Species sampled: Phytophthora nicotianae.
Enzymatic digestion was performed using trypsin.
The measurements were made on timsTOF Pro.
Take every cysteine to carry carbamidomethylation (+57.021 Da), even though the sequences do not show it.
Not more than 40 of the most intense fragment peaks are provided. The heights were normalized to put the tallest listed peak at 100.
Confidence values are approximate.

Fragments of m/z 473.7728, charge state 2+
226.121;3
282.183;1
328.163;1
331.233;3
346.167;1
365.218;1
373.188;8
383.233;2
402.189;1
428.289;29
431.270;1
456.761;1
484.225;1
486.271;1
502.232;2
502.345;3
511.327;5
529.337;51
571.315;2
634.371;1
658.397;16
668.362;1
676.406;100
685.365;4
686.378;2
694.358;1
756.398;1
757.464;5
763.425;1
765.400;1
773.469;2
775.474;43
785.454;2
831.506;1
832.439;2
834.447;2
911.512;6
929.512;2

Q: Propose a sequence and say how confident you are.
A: GNVFTPLAK - 0.99

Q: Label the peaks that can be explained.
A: y6 = 676.406 | y5 = 529.337 | y7 = 775.474 | y4 = 428.289 | y6-18 = 658.397 | y5-18 = 511.327 | y7-18 = 757.464 | y3 = 331.233 | int. TPLA = 383.233 | b5-17 = 502.232 | int. PLA = 282.183

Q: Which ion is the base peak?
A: m/z 676.406, ion y6, the last 6 residues (FTPLAK), charge 1+.

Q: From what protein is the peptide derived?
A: Purple acid phosphatase (AM587_10017654, A0A0W8C7E9), residues 169 to 177; number of other genes with the same peptide: 1.

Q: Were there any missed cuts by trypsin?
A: Missed sites: 0.

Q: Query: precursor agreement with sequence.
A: Theoretical m/z 473.7715; mass error +2.8 ppm.